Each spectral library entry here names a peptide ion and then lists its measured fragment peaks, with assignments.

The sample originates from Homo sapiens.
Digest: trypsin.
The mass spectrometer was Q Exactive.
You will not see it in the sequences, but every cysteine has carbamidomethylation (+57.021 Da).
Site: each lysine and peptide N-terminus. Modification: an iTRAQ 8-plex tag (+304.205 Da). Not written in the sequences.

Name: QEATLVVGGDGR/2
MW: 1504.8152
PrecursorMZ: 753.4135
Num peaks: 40
110.072 25
141.093 20
143.100 36
145.100 34
145.110 18
147.109 23
158.092 14 y1-NH3
160.088 47
161.110 14
162.095 37
163.098 51
163.111 18
175.119 27 y1
179.048 19
201.183 76
203.184 36
219.193 33
221.194 16
232.141 98 y2
259.093 19
305.209 20 whole tag
329.193 22
376.246 32
433.267 40 b1
436.251 19
461.209 13 y5
507.288 16
547.252 18
560.277 15 y6
562.312 20 b2
633.347 18 b3
659.349 18 y7
847.474 17 b5
873.467 28 y9
944.513 24 y10
946.550 16 b6
1073.562 22 y11
1184.586 20
1201.611 100
1287.624 16
Conf.: 99%

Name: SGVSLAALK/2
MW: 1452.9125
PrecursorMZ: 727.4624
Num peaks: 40
139.087 14
141.093 19
141.103 11
143.100 26
145.100 16
145.110 19
147.109 26
149.117 10
157.097 8
161.111 11
201.183 100
203.184 40
205.190 25
219.193 43
221.194 18
223.200 11
305.209 21 whole tag
374.231 18
392.243 22 b1
431.251 8 b2-H2O
449.263 24 b2
451.316 65 y1
468.272 10
520.338 19 a3
522.351 10
548.332 27 b3
564.399 16 y2
617.353 16 b4-H2O
635.353 22
705.380 15
706.486 10
730.437 12 b5-H2O
748.447 23 b5
818.468 8
819.482 37 b6
875.484 28
890.523 30 b7
906.586 9 y6
1003.609 13 b8
1149.713 34
Conf.: 99%